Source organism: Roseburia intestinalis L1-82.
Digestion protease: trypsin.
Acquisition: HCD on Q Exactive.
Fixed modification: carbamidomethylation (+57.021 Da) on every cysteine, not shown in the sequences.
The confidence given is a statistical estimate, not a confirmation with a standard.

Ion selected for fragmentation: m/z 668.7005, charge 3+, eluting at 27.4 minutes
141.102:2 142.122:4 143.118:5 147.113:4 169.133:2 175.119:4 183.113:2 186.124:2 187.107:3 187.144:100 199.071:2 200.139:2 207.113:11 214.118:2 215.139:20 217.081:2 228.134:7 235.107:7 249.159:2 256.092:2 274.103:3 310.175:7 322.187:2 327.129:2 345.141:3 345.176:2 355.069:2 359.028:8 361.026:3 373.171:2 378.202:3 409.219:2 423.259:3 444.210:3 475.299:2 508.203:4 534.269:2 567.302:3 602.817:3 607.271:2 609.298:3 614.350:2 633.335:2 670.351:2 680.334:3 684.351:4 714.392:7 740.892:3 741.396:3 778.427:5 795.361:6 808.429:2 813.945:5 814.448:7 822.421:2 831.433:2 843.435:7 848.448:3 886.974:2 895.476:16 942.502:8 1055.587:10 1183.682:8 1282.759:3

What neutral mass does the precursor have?
It is 2003.080 Da, since (m/z − 1.00728) × 3 gives that value.

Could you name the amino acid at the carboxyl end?
The residue is lysine (K).

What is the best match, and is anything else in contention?
TIYAGTDVKLVEGPHLYK (confidence 0.99)

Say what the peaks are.
147.113 (y1+), 187.144 (a2+), 199.071 (internal-TD-H2O), 207.113 (internal-YA-CO), 215.139 (b2+), 217.081 (internal-TD), 235.107 (internal-YA), 256.092 (internal-GTD-H2O), 274.103 (internal-GTD), 310.175 (y2+), 345.141 (internal-AGTD), 373.171 (internal-GTDV), 378.202 (b3+), 423.259 (y3+), 714.392 (y6+), 741.396 (y13-NH3++), 778.427 (y14++), 813.945 (y15++), 814.448 (y15++ iso1), 843.435 (y7+), 895.476 (y16++), 942.502 (y8+), 1055.587 (y9+), 1183.682 (y10+), 1282.759 (y11+)

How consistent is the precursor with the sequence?
Calculated m/z: 668.6982; error: +3.4 ppm.